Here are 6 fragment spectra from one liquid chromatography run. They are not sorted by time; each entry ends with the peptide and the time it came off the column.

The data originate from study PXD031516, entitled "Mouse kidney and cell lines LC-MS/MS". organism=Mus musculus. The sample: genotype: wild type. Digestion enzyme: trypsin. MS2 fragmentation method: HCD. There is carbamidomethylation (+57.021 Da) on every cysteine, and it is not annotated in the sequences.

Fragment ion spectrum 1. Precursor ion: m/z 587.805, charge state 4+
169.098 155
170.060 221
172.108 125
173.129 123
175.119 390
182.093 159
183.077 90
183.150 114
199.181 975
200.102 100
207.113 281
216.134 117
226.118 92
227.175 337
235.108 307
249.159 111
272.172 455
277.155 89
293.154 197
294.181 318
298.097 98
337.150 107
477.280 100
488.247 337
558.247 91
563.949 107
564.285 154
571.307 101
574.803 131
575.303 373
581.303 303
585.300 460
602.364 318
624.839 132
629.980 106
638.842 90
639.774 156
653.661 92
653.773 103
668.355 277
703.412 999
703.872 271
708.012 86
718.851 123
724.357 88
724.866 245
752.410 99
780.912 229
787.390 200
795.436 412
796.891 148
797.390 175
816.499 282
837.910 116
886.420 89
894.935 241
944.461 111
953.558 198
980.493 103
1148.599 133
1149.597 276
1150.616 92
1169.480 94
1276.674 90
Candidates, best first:
  LLYAVNTHCHADHITGTGVLR - confident, 99%
Labelled peaks:
mz,ion
175.119,y1
602.364,y6
703.412,y7
816.499,y8
953.558,y9
477.280,y9^2+
1276.674,y12
638.842,y12^2+
718.851,y13^2+
787.390,y14^2+
837.910,y15^2+
894.935,y16^2+
944.461,y17^2+
629.980,y17^3+
653.661,y18^3+
708.012,y19^3+
227.175,b2
886.420,y16-NH3^2+
199.181,a2
RT: 61.5 min

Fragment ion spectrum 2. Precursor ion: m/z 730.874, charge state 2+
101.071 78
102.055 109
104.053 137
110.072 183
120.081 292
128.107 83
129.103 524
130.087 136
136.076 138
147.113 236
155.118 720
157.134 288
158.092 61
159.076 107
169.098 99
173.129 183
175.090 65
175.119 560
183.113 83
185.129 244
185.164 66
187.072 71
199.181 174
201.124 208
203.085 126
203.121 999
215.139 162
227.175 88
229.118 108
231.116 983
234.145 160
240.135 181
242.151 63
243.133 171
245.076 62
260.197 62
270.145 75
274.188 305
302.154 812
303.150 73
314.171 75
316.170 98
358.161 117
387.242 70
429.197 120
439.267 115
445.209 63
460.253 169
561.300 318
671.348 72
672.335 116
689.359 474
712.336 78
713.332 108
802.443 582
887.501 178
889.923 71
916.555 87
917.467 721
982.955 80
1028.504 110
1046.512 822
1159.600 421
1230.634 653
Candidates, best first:
  VMALEDIQTGEVR - confident, 99%
Labelled peaks:
mz,ion
175.119,y1
274.188,y2
460.253,y4
561.300,y5
689.359,y6
802.443,y7
917.467,y8
1046.512,y9
1159.600,y10
1230.634,y11
231.116,b2
302.154,b3
158.092,y1-NH3
671.348,y6-H2O
672.335,y6-NH3
1028.504,y9-H2O
203.121,a2
157.134,int. AL-CO
159.076,int. TG
175.090,int. MA-CO
185.129,int. AL
187.072,int. GE
201.124,int. DI-CO
203.085,int. MA
215.139,int. LE-CO
229.118,int. DI
242.151,int. IQ
243.133,int. LE
245.076,int. ED
314.171,int. ALE
316.170,int. MAL
358.161,int. LED
429.197,int. ALED
445.209,int. MALE
101.071,imm Q
102.055,imm E
104.053,imm M
RT: 82.6 min

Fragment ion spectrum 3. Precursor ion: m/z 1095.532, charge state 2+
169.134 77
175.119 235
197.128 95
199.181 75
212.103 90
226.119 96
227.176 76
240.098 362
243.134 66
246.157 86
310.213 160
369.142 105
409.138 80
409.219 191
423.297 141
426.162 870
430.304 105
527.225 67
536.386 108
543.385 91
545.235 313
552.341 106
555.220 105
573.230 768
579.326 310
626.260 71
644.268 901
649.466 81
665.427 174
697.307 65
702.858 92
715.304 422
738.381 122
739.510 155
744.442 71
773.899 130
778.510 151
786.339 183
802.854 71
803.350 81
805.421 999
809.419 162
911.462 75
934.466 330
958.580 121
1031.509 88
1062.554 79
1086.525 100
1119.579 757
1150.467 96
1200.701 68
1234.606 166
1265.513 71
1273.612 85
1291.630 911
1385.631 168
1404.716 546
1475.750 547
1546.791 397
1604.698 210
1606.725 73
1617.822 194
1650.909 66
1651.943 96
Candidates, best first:
  [-17.0265]-QQEGFAAALGDGKEPEGIFSR - confident, 99%
Labelled peaks:
mz,ion
175.119,y1
409.219,y3
579.326,y5
805.421,y7
934.466,y8
1062.554,y9
1119.579,y10
1234.606,y11
1291.630,y12
1404.716,y13
702.858,y13^2+
1475.750,y14
738.381,y14^2+
1546.791,y15
773.899,y15^2+
1617.822,y16
809.419,y16^2+
911.462,y18^2+
240.098,b2
369.142,b3
426.162,b4
573.230,b5
644.268,b6
715.304,b7
786.339,b8
1385.631,b14
1273.612,y12-H2O
409.138,b4-NH3
555.220,b5-H2O
626.260,b6-H2O
212.103,a2
545.235,a5
1086.525,precursor-H2O^2+
RT: 115.5 min

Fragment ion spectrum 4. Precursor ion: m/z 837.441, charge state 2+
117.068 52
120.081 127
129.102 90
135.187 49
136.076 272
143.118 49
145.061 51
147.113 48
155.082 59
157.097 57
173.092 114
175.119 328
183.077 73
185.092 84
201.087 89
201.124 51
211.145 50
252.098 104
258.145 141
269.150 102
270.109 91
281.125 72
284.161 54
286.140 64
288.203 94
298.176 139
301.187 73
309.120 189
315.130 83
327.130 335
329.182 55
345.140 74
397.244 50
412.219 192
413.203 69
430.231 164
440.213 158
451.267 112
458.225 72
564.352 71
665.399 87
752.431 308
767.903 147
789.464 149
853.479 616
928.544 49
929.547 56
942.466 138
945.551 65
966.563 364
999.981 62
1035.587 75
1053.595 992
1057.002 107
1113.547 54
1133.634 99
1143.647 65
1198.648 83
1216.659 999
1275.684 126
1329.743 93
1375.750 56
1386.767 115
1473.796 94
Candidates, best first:
  EASGLYSLTSTLYLR - confident, 99%
Labelled peaks:
mz,ion
175.119,y1
288.203,y2
451.267,y3
564.352,y4
665.399,y5
752.431,y6
853.479,y7
966.563,y8
1053.595,y9
1216.659,y10
1329.743,y11
1386.767,y12
1473.796,y13
201.087,b2
345.140,b4
458.225,b5
1035.587,y9-H2O
1198.648,y10-H2O
183.077,b2-H2O
270.109,b3-H2O
327.130,b4-H2O
440.213,b5-H2O
173.092,a2
430.231,a5
145.061,int. SG
201.124,int. SL
258.145,int. SGL
329.182,int. ASGL
136.076,imm Y
RT: 118.8 min

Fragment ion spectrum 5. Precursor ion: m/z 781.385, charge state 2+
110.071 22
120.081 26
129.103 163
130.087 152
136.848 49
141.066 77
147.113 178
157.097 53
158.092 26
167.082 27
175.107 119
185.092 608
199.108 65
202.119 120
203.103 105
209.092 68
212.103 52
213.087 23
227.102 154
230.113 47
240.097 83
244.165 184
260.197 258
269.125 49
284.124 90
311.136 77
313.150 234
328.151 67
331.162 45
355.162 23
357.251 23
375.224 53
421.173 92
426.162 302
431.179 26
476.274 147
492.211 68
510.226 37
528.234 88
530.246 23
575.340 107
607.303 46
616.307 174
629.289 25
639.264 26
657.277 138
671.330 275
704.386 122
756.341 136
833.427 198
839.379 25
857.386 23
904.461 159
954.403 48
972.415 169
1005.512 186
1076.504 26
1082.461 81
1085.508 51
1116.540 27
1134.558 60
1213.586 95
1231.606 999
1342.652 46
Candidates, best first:
  TTQPETAEEVTDLK - confident, 99%
Labelled peaks:
mz,ion
147.113,y1
260.197,y2
375.224,y3
476.274,y4
575.340,y5
704.386,y6
833.427,y7
904.461,y8
1005.512,y9
1134.558,y10
1231.606,y11
616.307,y11^2+
203.103,b2
331.162,b3
129.103,y1-H2O
130.087,y1-NH3
1116.540,y10-H2O
1213.586,y11-H2O
607.303,y11-H2O^2+
1342.652,y12-NH3
671.330,y12-H2O^2+
185.092,b2-H2O
313.150,b3-H2O
175.107,a2
199.108,int. PE-CO
202.119,int. TQ-CO
209.092,int. PE-H2O
212.103,int. TQ-H2O
227.102,int. PE
230.113,int. TQ
328.151,int. PET
355.162,int. QPE
431.179,int. ETAE
528.234,int. PETAE
657.277,int. PETAEE
RT: 58.6 min

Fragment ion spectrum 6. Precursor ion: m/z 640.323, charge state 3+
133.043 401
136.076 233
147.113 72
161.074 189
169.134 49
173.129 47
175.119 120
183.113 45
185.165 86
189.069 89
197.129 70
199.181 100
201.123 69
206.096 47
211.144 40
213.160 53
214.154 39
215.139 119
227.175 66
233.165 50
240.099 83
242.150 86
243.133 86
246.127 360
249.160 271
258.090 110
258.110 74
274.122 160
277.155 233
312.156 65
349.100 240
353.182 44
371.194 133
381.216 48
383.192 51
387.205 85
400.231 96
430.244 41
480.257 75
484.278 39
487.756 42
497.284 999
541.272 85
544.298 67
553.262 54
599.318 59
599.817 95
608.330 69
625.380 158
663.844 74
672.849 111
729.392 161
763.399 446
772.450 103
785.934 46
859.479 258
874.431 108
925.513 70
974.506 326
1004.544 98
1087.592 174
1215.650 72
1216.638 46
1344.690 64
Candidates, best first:
  GMCLLEQIDSFKPPQR - confident, 99%
Labelled peaks:
mz,ion
175.119,y1
400.231,y3
497.284,y4
625.380,y5
772.450,y6
859.479,y7
430.244,y7^2+
974.506,y8
487.756,y8^2+
1087.592,y9
544.298,y9^2+
1215.650,y10
608.330,y10^2+
1344.690,y11
672.849,y11^2+
729.392,y12^2+
785.934,y13^2+
189.069,b2
349.100,b3
480.257,y4-NH3
599.318,y10-H2O^2+
599.817,y10-NH3^2+
663.844,y11-H2O^2+
161.074,a2
199.181,int. LL-CO
214.154,int. QI-CO
215.139,int. LE-CO
227.175,int. LL
240.099,int. EQ-H2O
242.150,int. QI
243.133,int. LE
246.127,int. CL-CO
258.110,int. EQ
274.122,int. CL
353.182,int. LEQ-H2O
371.194,int. LEQ
387.205,int. CLL
484.278,int. LLEQ
133.043,imm C(cam)
RT: 103.0 min